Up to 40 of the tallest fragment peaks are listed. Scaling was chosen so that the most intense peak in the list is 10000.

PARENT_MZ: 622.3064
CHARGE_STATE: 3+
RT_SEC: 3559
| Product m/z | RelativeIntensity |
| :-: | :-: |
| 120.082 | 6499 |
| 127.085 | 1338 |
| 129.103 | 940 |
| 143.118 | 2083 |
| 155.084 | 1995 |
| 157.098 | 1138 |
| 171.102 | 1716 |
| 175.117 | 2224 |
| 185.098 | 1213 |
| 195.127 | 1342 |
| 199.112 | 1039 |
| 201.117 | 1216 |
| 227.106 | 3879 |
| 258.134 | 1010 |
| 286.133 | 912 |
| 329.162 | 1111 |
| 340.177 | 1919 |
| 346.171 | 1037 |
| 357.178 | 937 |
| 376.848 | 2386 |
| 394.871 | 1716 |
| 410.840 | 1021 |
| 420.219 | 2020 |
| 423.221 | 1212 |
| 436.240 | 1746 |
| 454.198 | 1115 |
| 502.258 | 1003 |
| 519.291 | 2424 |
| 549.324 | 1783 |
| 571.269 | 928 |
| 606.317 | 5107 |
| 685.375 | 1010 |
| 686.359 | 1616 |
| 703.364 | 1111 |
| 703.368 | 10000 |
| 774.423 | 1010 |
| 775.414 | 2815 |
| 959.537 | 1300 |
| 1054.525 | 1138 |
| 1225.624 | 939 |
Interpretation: GLSTGLGDEGGFAPSVGSTR [90%]
Modifications: none | Formula: C78H125N23O30 | Precursor error: +0.6 ppm | Explained intensity: 50% | Source protein: Enolase (eno, Q8NRS1) | Protein positions: 196-215 | Order not fixed by the main ion series: G1-F12, G17-T19
Ions assigned: F immonium = 120.082 | internal-VG-CO = 129.103 | a2 = 143.118 | internal-VG = 157.098 | y1 = 175.117 | y3-NH3 = 346.171 | y4 = 420.219 | y5-NH3 = 502.258 | y5 = 519.291 | y6 = 606.317 | y7-H2O = 685.375 | y7-NH3 = 686.359 | y7 = 703.368 | y8 = 774.423
Probably mixed in: GPMALPELTSTK, 2+, precursor 622.83. Ions: y4 = 436.240 | y5 = 549.324 | y7 = 775.414 | y9 = 959.537

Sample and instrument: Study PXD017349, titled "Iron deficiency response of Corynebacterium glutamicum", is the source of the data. Sampled organism(s): Corynebacterium glutamicum ATCC 13032. The sample: strain: ATCC 13032; genotype: wild type; material: cells; medium: glucose minimal medium; time: late exponential phase; treatment: regular iron; dose: 36 µM iron. The protease here was trypsin. Analysis was carried out on TripleTOF 6600.